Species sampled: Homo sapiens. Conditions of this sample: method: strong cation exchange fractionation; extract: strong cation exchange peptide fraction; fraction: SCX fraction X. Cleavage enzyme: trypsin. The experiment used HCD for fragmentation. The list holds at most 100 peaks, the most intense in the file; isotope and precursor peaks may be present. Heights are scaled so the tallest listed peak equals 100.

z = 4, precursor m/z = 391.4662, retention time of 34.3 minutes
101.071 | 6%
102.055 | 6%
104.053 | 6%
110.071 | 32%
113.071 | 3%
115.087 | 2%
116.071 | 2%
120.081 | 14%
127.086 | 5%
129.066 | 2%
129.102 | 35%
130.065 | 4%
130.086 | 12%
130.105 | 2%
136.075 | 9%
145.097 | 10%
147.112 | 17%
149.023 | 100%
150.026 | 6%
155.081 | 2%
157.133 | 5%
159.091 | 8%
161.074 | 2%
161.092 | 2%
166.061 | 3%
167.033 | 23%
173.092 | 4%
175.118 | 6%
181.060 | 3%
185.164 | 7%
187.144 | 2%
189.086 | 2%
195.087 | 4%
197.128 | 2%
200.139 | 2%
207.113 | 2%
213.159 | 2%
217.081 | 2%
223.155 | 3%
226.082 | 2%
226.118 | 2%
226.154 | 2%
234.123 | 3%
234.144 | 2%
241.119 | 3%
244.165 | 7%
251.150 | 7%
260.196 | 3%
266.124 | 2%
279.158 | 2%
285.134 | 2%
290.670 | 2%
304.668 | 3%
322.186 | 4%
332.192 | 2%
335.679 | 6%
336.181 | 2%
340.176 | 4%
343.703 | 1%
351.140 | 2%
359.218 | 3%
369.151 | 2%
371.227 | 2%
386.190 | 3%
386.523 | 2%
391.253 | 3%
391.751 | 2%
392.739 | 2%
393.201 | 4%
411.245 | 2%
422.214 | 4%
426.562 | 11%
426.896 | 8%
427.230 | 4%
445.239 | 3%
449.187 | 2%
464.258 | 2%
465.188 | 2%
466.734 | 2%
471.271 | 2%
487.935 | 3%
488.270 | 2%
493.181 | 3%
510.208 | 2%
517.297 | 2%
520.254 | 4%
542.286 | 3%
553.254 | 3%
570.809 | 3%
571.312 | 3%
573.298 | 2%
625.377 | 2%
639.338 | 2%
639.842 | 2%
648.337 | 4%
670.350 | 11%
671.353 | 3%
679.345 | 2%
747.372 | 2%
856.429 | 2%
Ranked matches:
1) TALHGVKWPQSNPK (prob. 99%)
Mods: none; Molecular formula: C71H111N21O19; Matched intensity: 39%; Bond coverage: 10 of 13; Observed mass: 1561.836 Da; Residues whose order the peaks leave open: G5-K7, S11-N12
Peaks accounted for:
y1-H2O: 129.102
immonium H: 110.071
y1: 147.112
y1-NH3: 130.086
y11+++: 426.562
y6: 670.350
a2: 145.097
immonium W: 159.091
y11+++ isotope: 426.896
y2: 244.165
immonium Q: 101.071
y6++: 335.679
y4-H2O: 427.230
b2: 173.092
internal-ALH: 322.186
y10++: 570.809
y6 isotope: 671.353
y13+++: 487.935
y4: 445.239
y10++ isotope: 571.312
y2-H2O: 226.154
y6++ isotope: 336.181
y11++ isotope: 639.842
y13+++ isotope: 488.270
y11++: 639.338
y7: 856.429
b2-H2O: 155.081
y12+++: 464.258
internal-GVKW: 471.271
y5: 573.298
y1-H2O isotope: 130.105